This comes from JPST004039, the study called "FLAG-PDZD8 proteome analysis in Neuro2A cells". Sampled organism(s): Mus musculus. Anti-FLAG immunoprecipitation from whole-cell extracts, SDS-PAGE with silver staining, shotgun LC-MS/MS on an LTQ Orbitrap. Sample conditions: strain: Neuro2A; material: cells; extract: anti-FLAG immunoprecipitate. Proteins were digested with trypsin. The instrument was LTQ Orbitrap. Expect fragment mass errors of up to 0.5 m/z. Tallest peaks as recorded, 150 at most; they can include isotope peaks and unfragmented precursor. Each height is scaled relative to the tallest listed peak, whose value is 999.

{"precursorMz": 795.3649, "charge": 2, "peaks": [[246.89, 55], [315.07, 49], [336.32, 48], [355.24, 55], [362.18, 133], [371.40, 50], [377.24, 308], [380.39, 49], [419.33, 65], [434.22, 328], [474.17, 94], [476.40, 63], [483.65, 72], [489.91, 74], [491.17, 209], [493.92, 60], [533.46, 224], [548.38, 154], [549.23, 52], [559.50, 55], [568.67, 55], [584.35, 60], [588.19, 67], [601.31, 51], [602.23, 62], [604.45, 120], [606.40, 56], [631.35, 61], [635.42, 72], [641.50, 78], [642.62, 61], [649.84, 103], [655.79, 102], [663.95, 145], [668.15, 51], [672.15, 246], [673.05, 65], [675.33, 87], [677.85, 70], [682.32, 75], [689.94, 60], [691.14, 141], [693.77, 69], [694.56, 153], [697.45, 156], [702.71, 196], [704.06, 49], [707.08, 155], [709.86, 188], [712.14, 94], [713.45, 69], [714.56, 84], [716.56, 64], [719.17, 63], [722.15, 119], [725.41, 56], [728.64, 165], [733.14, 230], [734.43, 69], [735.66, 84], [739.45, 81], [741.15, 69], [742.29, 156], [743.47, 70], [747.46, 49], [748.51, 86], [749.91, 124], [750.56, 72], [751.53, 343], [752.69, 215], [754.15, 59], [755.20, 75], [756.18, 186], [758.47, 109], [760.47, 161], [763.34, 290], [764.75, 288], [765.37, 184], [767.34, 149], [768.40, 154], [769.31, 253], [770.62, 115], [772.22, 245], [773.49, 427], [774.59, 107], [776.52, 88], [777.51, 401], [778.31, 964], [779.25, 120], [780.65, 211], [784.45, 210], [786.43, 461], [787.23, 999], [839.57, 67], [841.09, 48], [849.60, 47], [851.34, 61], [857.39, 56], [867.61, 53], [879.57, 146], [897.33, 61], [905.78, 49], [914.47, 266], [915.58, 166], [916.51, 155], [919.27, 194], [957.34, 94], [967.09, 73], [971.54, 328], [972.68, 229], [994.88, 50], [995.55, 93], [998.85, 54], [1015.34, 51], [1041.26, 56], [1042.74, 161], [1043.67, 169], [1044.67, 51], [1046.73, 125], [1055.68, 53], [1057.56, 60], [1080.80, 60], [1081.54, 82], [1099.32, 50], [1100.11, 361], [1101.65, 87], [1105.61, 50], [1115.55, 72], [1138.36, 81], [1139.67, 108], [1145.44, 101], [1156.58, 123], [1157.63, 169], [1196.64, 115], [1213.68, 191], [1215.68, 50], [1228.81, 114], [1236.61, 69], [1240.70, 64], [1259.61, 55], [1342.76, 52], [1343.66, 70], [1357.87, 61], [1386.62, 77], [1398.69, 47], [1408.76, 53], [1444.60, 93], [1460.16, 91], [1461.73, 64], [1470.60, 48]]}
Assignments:
y3 +TE(cam)K 434.22
y4 +V 533.46
y5 +A 604.45
y6 +F 751.53
y7 +Y 914.47
y8 +G 971.54
y11 +NEK 1342.76
b3 +C(cam)SN 362.18
b4 +E 491.17
b9 1057.56
b10 +V 1156.58
y6-NH3 734.43
b4-NH3 474.17
b5-H2O 601.31
b5-NH3 602.23
parent-H2O 2+ 786.43
parent-NH3 2+ 787.23
y6 isotope 752.69
y7 isotope 915.58
y8 isotope 972.68
Assignment: C(cam)SNEKGYFAVTE(cam)K (low, 40%) / C(cam)SNEKGYFAVTEK(cam) (very low, 30%)
Measured neutral mass: 1588.715 Da